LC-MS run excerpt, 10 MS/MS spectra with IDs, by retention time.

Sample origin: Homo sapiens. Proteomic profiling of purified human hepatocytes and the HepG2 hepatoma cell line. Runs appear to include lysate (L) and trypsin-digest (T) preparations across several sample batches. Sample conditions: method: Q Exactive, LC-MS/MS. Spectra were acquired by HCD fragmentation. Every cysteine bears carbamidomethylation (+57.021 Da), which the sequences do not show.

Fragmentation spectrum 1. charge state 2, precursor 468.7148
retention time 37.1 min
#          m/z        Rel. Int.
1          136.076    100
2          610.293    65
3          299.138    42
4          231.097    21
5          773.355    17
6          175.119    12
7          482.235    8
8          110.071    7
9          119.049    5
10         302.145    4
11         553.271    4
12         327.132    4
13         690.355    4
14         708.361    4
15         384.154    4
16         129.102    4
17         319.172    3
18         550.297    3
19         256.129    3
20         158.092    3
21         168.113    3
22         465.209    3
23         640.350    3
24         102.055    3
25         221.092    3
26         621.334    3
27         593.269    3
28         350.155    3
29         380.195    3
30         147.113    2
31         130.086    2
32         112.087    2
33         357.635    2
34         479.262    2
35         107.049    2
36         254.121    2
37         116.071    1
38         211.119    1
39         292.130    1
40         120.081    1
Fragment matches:
175.12 → y1+
319.17 → y3+
482.24 → y4+
553.27 → y5+
610.29 → y6+
773.36 → y7+
327.13 → b2+
384.15 → b3+
158.09 → y1-NH3+
302.15 → y3-NH3+
465.21 → y4-NH3+
593.27 → y6-NH3+
299.14 → a2+
221.09 → int. YG
292.13 → int. YGA
112.09 → R-NH3 immonium
136.08 → Y immonium
Sequence: YYGAYGSR
Estimated probability: 99%
Formula: C43H57N11O13

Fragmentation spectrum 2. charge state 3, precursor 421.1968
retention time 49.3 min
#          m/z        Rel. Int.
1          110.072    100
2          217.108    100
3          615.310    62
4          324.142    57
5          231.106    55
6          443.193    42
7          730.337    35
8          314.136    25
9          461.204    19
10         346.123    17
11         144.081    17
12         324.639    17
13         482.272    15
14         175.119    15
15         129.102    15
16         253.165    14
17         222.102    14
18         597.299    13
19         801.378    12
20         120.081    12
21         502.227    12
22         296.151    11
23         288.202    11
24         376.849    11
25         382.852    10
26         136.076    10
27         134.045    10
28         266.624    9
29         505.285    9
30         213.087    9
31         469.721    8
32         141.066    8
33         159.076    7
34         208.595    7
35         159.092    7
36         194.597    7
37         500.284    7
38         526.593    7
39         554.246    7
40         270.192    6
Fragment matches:
134.05 → y1+
346.12 → y3+
502.23 → y4+
615.31 → y5+
730.34 → y6+
801.38 → y7+
469.72 → y8++
324.14 → b2+
461.20 → b3+
231.11 → b3++
266.62 → b4++
597.30 → y5-H2O+
554.25 → y9-NH3++
443.19 → b3-H2O+
222.10 → b3-H2O++
296.15 → a2+
213.09 → int. PD
270.19 → int. LR
482.27 → int. DLRP
110.07 → H immonium
159.09 → W immonium
Sequence: HWHADLRPDD
Estimated probability: 99%
Formula: C55H76N18O17

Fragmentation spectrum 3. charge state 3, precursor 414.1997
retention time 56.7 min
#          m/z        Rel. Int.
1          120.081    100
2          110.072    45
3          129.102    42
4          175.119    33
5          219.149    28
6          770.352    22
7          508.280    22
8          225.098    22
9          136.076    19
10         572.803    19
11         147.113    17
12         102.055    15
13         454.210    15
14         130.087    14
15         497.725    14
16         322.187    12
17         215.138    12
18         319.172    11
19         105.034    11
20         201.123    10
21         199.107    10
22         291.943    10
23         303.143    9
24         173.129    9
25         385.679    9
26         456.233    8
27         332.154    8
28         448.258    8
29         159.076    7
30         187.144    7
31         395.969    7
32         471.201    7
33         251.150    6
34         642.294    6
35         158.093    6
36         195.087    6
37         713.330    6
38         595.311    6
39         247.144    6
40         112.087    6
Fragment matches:
175.12 → y1+
319.17 → y3+
456.23 → y4+
642.29 → y6+
713.33 → y7+
770.35 → y8+
385.68 → y8++
454.21 → y9++
303.14 → y9+++
497.73 → y10++
332.15 → y10+++
247.14 → b2+
158.09 → y1-NH3+
219.15 → a2+
195.09 → int. HG
225.10 → int. SH
102.06 → E immonium
110.07 → H immonium
112.09 → R-NH3 immonium
120.08 → F immonium
Sequence: FVSHGAGEHSGR
Estimated probability: 99%
Formula: C52H77N19O17

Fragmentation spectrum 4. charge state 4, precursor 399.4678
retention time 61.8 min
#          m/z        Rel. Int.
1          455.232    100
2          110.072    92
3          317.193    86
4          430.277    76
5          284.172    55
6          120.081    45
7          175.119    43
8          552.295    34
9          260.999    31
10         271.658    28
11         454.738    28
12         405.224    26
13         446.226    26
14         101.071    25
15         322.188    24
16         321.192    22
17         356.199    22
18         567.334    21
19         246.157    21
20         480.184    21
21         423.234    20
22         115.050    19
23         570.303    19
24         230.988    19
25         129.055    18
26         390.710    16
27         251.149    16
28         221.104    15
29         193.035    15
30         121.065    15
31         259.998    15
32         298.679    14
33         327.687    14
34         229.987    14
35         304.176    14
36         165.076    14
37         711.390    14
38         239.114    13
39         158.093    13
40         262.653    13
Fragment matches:
175.12 → y1+
246.16 → y2+
317.19 → y3+
430.28 → y4+
567.33 → y5+
284.17 → y5++
327.69 → y6++
711.39 → y7+
356.20 → y7++
322.19 → b3+
423.23 → b4+
570.30 → b5+
158.09 → y1-NH3+
454.74 → y9-H2O++
455.23 → y9-NH3++
304.18 → b3-H2O+
405.22 → b4-H2O+
552.30 → b5-H2O+
390.71 → b7-NH3++
221.10 → int. HT-H2O
239.11 → int. HT
251.15 → int. IH
101.07 → Q immonium
110.07 → H immonium
120.08 → F immonium
Sequence: AIHTFVQSGSHLAAR
Estimated probability: 99%
Formula: C70H111N23O20

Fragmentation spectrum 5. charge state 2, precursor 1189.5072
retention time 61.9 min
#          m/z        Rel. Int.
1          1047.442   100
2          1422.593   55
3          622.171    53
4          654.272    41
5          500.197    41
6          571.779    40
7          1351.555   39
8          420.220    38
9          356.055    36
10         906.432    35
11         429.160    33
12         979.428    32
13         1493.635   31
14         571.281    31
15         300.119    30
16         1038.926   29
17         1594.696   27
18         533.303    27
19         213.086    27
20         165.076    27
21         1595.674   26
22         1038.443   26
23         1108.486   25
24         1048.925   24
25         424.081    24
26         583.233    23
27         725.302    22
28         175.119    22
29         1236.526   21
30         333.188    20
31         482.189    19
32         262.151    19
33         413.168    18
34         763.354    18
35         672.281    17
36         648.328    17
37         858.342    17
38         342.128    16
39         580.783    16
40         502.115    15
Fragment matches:
175.12 → y1+
262.15 → y2+
333.19 → y3+
420.22 → y4+
533.30 → y5+
648.33 → y6+
763.35 → y7+
979.43 → y9+
1108.49 → y10+
1236.53 → y11+
1351.56 → y12+
1422.59 → y13+
1493.64 → y14+
1594.70 → y15+
1047.44 → y20++
1038.44 → y20-H2O++
1038.93 → y20-NH3++
213.09 → int. PD
300.12 → int. SPD
342.13 → int. PDE
413.17 → int. PDEA
429.16 → int. SPDE
Sequence: [Acetyl]-NKSPDEATAADQESEDDLSASR
Estimated probability: 85%
Lower-ranked matches: something unlisted (prob. 15%)
Formula: C93H148N28O45

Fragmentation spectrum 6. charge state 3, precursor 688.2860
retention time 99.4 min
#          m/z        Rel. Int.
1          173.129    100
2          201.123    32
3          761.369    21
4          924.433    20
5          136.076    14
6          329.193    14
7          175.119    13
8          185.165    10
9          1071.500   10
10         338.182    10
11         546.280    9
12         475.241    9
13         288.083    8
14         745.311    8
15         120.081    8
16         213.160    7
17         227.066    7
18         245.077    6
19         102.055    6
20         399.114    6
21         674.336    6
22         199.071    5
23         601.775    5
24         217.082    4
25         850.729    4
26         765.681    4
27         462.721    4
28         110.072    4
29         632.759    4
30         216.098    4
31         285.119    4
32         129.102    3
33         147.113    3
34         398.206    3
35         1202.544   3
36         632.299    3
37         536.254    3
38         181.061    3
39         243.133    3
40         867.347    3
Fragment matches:
175.12 → y1+
338.18 → y2+
475.24 → y3+
546.28 → y4+
674.34 → y5+
761.37 → y6+
924.43 → y7+
462.72 → y7++
1071.50 → y8+
536.25 → y8++
1202.54 → y9+
601.78 → y9++
745.31 → y12++
867.35 → y14++
201.12 → b2+
173.13 → a2+
216.10 → int. SQ
217.08 → int. ED-CO
227.07 → int. ED-H2O
243.13 → int. LE
245.08 → int. ED
288.08 → int. N[Deamidated]GD
102.06 → E immonium
110.07 → H immonium
120.08 → F immonium
136.08 → Y immonium
Sequence: SLEDEN[Deamidated]GDMFYSQAHYR
Estimated probability: 99%
Formula: C88H123N23O33S

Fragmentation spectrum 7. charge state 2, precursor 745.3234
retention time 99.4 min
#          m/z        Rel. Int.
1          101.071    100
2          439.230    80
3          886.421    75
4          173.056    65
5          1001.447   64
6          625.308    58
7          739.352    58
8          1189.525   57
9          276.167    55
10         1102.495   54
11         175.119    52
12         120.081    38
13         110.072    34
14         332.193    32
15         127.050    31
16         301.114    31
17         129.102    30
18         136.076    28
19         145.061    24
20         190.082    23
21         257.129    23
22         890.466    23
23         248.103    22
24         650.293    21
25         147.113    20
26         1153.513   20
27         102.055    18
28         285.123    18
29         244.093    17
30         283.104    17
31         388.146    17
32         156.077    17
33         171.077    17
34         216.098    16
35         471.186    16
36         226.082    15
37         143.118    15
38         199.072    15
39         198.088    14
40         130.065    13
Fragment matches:
175.12 → y1+
276.17 → y2+
439.23 → y3+
625.31 → y4+
739.35 → y5+
886.42 → y6+
1001.45 → y7+
1102.50 → y8+
1189.53 → y9+
173.06 → b2+
301.11 → b3+
388.15 → b4+
650.29 → y10-H2O++
283.10 → b3-H2O+
471.19 → b5-H2O+
145.06 → a2+
198.09 → int. QS-H2O
216.10 → int. QS
244.09 → int. DQ
101.07 → Q immonium
120.08 → F immonium
136.08 → Y immonium
Sequence: GDQSTDFNWYTR
Estimated probability: 99%
Formula: C65H88N18O23

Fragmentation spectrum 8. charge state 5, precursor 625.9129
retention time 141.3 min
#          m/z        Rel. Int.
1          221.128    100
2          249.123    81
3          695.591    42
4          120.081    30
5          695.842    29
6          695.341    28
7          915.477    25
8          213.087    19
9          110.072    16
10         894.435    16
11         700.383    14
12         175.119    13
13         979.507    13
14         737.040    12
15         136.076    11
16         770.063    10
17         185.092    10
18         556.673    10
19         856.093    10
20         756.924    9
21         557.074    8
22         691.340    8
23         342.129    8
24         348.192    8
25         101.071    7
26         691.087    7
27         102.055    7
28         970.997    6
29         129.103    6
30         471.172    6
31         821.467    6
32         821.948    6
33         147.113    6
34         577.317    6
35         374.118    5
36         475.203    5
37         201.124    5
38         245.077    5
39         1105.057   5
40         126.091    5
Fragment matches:
175.12 → y1+
577.32 → y9++
700.38 → y11++
756.92 → y12++
915.48 → y15++
979.51 → y16++
1105.06 → y19++
737.04 → y19+++
770.06 → y20+++
856.09 → y22+++
894.44 → y23+++
249.12 → b2+
348.19 → b3+
971.00 → y16-NH3++
221.13 → a2+
185.09 → int. PD-CO
213.09 → int. PD
245.08 → int. DE
342.13 → int. PDE
374.12 → int. DEE
471.17 → int. PDEE
101.07 → Q immonium
102.06 → E immonium
110.07 → H immonium
120.08 → F immonium
Sequence: TFVPDEEVGGHQGMELFVQRPEFHALR
Estimated probability: 90%
Formula: C140H209N39O41S

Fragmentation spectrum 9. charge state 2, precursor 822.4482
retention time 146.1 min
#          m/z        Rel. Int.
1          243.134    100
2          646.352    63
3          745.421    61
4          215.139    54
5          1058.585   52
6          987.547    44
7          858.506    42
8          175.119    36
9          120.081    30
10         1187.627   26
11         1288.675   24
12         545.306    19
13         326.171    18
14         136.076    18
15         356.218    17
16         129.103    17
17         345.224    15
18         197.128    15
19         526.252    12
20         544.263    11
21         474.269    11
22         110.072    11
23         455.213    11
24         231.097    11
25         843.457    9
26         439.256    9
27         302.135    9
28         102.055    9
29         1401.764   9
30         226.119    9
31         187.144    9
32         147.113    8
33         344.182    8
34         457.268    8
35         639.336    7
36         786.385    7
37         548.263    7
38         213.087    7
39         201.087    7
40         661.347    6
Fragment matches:
175.12 → y1+
345.22 → y3+
474.27 → y4+
545.31 → y5+
646.35 → y6+
745.42 → y7+
858.51 → y8+
987.55 → y9+
1058.59 → y10+
1187.63 → y11+
1288.68 → y12+
1401.76 → y13+
243.13 → b2+
356.22 → b3+
457.27 → b4+
786.39 → b7+
439.26 → b4-H2O+
639.34 → b6-H2O+
215.14 → a2+
201.09 → int. EA
213.09 → int. TE-H2O
231.10 → int. TE
302.14 → int. TEA
326.17 → int. ELT-H2O
344.18 → int. ELT
102.06 → E immonium
Sequence: LELTEAELVTAEAVR
Estimated probability: 99%
Formula: C71H122N18O26

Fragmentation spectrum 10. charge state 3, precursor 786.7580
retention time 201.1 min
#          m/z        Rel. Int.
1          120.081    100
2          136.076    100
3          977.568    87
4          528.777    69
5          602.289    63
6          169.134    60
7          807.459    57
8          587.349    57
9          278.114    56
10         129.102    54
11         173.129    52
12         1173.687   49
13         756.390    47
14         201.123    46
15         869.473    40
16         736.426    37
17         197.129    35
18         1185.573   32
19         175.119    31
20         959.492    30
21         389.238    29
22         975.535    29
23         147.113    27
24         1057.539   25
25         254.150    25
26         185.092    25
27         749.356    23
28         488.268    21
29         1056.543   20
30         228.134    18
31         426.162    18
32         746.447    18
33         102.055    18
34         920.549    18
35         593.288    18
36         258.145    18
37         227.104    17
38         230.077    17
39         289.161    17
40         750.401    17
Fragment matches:
147.11 → y1+
389.24 → y3+
736.43 → y6+
807.46 → y7+
920.55 → y8+
977.57 → y9+
1173.69 → y11+
587.35 → y11++
756.39 → b8+
869.47 → b9+
1185.57 → b12+
593.29 → b12++
129.10 → y1-H2O+
258.15 → y2-H2O+
169.13 → int. PV-CO
185.09 → int. SP
197.13 → int. PV
228.13 → int. LN
230.08 → int. ND
254.15 → int. PVG
102.06 → E immonium
136.08 → Y immonium
Sequence: KPDTVGSALNDSPVGLAAYILEK
Estimated probability: 90%
Formula: C105H172N26O35
Probably mixed in: TVYFDFQVGEDPPLFPSENR/3 at m/z 786.38, with y1+ 175.12, b2+ 201.12, y2+ 289.16, y5+ 602.29, y6+ 749.36, y8+ 959.49, y9+ 1056.54